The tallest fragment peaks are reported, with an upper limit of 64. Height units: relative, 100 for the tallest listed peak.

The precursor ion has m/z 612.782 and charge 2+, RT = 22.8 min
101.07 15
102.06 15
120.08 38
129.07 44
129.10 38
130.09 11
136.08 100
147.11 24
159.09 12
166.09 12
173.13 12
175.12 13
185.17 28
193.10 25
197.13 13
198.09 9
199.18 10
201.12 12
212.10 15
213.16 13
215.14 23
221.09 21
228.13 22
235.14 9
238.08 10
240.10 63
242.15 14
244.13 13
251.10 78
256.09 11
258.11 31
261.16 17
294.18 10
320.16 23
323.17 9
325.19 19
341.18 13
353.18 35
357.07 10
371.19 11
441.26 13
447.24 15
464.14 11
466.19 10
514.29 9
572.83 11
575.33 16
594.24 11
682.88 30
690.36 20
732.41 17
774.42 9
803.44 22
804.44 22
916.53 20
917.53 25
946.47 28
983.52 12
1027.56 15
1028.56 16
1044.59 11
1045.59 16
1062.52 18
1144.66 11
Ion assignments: 120.08 [Imm-F], 129.10 [y1-H2O], 130.09 [y1-NH3], 136.08 [Imm-Y], 147.11 [y1], 251.10 [a2], 294.18 [y2], 441.26 [y3], 774.42 [y6], 946.47 [y8]
Shortlist:
1) DYGDAYVFFK: 0.99
Mods: none | Monoisotopic mass: 1223.5499 Da | Protein match: 3'3'-cGAMP-specific phosphodiesterase 2 (VC_A0210, Q9KMV8) | Species: Vibrio cholerae | Neutral mass: 1223.549 Da
Likely also present: EQLVGYVQLLDKWNK, charge 3, m/z 611.67; its peaks: 258.11 [b2], 261.16 [y2], 371.19 [b3], 447.24 [y3], 575.33 [y4], 690.36 [y5], 803.44 [y6], 916.53 [y7], 1044.59 [y8]

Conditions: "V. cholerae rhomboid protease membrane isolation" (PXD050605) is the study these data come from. The biological material was derived from Vibrio cholerae O1 biovar El Tor str. N16961. Sample conditions: strain: N16961; material: membrane fraction; fraction: gel band 10. The protease here was trypsin. Instrument of acquisition: Orbitrap Fusion Lumos.